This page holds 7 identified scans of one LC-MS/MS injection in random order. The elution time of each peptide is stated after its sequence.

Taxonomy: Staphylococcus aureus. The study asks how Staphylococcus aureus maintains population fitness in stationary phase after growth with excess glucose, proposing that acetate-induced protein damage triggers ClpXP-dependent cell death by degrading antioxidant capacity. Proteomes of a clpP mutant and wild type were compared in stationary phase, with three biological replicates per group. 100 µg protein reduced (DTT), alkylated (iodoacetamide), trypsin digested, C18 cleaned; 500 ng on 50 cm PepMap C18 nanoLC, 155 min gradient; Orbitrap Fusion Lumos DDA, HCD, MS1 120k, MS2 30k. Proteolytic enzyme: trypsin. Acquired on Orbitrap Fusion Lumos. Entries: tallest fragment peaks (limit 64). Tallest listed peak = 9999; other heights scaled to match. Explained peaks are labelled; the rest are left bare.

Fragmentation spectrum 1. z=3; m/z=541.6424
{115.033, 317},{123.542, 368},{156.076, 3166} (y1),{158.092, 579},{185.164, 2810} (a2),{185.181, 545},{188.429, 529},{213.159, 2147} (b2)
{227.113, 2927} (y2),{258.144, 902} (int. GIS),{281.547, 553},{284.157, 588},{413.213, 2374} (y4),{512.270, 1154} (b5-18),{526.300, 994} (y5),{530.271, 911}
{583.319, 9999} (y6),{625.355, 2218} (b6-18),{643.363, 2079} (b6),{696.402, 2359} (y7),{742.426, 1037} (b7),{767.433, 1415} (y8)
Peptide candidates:
#1 LVETSLVNAIGISVAH (prob. 0.99)
tR = 109.1 min

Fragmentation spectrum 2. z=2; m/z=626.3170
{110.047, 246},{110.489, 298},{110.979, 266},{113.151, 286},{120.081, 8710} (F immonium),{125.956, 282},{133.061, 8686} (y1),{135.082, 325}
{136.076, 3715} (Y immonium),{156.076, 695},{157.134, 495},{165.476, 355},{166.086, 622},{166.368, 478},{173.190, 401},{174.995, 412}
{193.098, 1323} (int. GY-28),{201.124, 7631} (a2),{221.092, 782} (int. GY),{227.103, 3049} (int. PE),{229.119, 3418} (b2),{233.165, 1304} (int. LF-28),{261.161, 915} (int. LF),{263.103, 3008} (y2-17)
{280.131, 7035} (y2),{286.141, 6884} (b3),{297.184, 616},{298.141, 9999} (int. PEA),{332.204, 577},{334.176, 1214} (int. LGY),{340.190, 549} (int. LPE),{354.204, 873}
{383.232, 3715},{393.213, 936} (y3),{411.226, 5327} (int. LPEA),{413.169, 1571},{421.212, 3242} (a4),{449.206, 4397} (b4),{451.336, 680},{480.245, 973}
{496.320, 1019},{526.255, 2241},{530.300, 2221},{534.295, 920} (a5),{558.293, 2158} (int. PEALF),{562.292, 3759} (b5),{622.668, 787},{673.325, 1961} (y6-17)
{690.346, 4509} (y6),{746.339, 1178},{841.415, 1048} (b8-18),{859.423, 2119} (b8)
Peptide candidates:
#1 DLGYLPEALFN (prob. 0.99)
tR = 134.6 min

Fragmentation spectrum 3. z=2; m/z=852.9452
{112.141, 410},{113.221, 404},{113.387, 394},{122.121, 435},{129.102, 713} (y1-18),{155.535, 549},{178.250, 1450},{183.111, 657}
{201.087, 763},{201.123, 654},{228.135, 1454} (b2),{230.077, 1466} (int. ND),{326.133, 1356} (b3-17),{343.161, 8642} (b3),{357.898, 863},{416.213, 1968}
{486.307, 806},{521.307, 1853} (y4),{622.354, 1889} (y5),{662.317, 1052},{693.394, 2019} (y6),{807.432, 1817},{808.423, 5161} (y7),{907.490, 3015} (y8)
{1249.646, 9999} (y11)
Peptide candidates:
#1 INDINDLVN(+0.98)ATFQVK (prob. 0.98)
tR = 91.2 min

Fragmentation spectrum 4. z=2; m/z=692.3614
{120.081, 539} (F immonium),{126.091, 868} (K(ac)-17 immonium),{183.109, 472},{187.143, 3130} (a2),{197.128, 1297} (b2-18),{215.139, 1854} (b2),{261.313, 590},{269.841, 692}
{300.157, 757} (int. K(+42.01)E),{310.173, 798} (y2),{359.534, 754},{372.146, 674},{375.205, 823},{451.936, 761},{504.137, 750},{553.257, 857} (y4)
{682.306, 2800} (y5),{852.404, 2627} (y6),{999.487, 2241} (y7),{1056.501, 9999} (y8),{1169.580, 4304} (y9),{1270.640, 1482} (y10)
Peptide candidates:
#1 ITLGFK(+42.01)EDQYK (prob. 0.90)
tR = 57.3 min

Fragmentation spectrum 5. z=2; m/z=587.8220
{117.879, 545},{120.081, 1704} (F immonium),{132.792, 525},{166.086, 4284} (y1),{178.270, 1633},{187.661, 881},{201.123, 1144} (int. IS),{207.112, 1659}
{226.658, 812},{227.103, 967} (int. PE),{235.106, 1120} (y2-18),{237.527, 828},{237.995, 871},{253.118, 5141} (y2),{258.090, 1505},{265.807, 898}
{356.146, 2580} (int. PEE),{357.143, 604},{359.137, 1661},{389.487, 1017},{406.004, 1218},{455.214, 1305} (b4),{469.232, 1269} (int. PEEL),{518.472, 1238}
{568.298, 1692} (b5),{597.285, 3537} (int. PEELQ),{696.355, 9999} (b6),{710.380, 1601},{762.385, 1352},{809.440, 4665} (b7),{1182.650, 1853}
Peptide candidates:
#1 VPEELQIISF (prob. 0.99)
tR = 123.9 min

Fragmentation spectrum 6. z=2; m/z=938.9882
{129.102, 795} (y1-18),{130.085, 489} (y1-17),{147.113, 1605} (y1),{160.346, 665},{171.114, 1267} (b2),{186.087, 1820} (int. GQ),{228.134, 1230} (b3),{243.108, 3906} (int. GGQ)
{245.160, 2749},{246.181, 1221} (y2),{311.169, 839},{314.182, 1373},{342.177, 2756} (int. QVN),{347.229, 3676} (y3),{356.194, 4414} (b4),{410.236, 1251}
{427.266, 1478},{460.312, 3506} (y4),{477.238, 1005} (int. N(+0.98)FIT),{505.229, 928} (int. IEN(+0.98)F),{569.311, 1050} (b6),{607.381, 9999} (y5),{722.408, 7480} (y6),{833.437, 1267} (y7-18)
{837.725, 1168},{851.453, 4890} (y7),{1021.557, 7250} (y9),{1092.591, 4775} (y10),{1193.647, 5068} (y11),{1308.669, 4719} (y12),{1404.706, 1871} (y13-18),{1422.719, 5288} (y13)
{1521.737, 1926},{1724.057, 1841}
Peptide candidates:
#1 IGGQVNDTAGIEN(+0.98)FITVK (prob. 0.99)
tR = 82.3 min

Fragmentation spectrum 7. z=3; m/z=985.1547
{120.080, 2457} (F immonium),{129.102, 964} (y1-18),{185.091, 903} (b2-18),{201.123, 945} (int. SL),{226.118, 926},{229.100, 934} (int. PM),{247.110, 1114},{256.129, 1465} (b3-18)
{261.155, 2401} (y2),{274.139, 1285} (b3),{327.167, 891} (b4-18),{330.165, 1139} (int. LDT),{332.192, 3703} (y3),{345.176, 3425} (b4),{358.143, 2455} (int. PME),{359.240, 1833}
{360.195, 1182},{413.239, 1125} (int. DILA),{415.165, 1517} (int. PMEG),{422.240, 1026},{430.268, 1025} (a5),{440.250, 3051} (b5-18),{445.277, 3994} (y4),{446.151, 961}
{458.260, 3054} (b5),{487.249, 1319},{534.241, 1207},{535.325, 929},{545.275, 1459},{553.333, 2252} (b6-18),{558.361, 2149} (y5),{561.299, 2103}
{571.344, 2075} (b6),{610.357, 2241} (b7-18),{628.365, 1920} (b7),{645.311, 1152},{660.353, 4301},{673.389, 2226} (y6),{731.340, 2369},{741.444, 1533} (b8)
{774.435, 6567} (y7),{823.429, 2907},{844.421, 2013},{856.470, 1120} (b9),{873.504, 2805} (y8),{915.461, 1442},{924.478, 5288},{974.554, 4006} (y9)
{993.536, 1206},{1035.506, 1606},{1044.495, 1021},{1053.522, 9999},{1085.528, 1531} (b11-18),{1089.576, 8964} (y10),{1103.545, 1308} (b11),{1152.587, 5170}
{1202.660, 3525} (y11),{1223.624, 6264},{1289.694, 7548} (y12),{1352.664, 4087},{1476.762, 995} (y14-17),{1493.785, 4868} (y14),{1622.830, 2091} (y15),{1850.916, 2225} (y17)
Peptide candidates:
#1 TTAALLGIDSC(+57.02)PMEGFSLDTVTDILANK (prob. 0.99)
tR = 133.9 min